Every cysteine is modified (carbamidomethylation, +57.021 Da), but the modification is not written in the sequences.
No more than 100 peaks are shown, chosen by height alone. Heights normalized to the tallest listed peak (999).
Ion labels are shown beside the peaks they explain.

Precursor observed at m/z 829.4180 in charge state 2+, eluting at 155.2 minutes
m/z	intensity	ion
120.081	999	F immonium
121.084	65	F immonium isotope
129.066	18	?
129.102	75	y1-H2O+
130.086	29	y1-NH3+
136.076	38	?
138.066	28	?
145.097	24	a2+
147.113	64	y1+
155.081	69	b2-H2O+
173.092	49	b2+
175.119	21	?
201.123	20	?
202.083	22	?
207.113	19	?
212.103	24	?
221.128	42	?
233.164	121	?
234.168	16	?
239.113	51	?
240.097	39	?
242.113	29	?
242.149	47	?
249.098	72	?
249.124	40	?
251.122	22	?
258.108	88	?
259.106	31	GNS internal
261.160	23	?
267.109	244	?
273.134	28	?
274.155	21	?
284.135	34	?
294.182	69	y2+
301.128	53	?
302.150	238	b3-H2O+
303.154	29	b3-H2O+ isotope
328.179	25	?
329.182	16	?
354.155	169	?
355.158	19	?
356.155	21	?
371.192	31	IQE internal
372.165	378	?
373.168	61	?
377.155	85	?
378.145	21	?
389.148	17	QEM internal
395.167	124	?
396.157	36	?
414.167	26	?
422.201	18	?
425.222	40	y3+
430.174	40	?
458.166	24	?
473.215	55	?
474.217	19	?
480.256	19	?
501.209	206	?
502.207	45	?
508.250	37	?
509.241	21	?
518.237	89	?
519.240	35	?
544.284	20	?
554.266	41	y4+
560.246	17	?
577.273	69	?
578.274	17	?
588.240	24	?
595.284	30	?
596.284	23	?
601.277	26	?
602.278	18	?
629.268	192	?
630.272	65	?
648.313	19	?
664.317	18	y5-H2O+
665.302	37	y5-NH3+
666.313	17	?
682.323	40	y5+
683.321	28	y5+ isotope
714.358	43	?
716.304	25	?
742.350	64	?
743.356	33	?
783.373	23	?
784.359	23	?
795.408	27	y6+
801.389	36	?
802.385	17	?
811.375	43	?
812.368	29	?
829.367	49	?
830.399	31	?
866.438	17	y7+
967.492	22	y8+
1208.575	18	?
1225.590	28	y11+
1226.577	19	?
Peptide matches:
- ATFIGNSTAIQEMFK: confident
Elemental formula: C74H116N18O23S
Monoisotopic mass: 1656.8181 Da
Precursor error: +2.0 ppm
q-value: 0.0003
Protein: Tubulin beta-1/beta-2 chain (TUBB1, P04690)
Location: 365-379
Taxon: Chlamydomonas reinhardtii
Observed mass: 1656.821 Da
Order not fixed by the main ion series: A1-T2, F3-I4, G5-S7

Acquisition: The sample analysed here came from Chlamydomonas reinhardtii. Conditions of this sample: strain: M32; genotype: wild type; material: isolated cilia. The digesting enzyme was trypsin. Note that the data were acquired on Q Exactive HF with HCD fragmentation.